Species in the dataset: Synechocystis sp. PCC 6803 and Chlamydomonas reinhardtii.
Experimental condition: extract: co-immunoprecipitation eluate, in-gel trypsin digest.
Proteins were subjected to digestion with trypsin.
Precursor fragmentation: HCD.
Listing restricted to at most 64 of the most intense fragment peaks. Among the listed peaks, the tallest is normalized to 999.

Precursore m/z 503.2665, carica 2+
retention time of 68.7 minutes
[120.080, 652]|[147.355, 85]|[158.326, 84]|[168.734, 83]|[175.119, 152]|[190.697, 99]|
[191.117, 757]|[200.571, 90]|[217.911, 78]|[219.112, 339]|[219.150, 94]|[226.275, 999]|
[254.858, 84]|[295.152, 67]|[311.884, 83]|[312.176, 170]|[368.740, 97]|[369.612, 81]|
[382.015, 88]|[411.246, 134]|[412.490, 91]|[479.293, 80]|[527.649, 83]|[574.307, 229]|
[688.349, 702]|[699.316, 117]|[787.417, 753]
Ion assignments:
mz,ion
175.119,y1
312.176,y2
411.246,y3
574.307,y4
688.349,y5
787.417,y6
219.112,b2
295.152,y2-NH3
191.117,a2
120.080,immonium F
Interpretation: AFVNYVHR
Reliability: firm, 99%
Mods: none | Calculated monoisotopic mass: 1004.5192 Da | Precursor error: -0.7 ppm | Cleavages seen: 6 of 7 | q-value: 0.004 | Source protein: Eukaryotic translation initiation factor 3 subunit G (CHLRE_06g269450v5, A0A2K3DN75) | Stretches of unproven order: A1-F2